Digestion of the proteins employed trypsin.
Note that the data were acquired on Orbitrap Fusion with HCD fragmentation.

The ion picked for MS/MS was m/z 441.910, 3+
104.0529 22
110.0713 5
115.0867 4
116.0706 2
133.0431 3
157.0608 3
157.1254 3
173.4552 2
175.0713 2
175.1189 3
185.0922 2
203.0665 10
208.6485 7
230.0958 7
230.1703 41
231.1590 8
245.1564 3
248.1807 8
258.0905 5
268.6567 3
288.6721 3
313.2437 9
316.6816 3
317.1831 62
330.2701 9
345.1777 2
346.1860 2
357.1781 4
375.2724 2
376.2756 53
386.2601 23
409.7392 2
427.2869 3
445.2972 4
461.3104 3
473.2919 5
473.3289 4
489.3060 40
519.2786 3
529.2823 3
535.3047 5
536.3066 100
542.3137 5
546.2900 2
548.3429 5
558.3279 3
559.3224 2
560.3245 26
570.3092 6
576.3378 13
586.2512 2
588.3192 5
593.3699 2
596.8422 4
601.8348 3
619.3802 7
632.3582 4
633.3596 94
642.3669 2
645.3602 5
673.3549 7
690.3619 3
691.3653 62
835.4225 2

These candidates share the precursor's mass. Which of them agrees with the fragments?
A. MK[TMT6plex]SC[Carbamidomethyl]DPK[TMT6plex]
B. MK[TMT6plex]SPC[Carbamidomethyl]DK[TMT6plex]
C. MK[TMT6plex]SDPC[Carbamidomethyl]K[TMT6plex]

Choose C, MK[TMT6plex]SDPC[Carbamidomethyl]K[TMT6plex]. Ion matches (b and y): 8 for A, 7 for B and 13 for C.

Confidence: 98%
Interpreted peaks: 376.28 -> y1+; 536.31 -> y2+; 268.66 -> y2++; 633.36 -> y3+; 317.18 -> y3++; 835.42 -> y5+; 596.84 -> y6++; 489.31 -> b2+; 245.16 -> b2++; 576.34 -> b3+; 288.67 -> b3++; 691.37 -> b4+; 346.19 -> b4++; 519.28 -> y2-NH3+; 558.33 -> b3-H2O+; 673.35 -> b4-H2O+; 461.31 -> a2+; 548.34 -> a3+; 175.07 -> SD-CO internal; 203.07 -> SD internal; 230.10 -> PC[Carbamidomethyl]-CO internal; 258.09 -> PC[Carbamidomethyl] internal; 427.29 -> K[TMT6plex]S-H2O internal; 445.30 -> K[TMT6plex]S internal; 542.31 -> K[TMT6plex]SD-H2O internal; 560.32 -> K[TMT6plex]SD internal; 104.05 -> imm M; 133.04 -> imm C(cam); 230.17 -> intact tag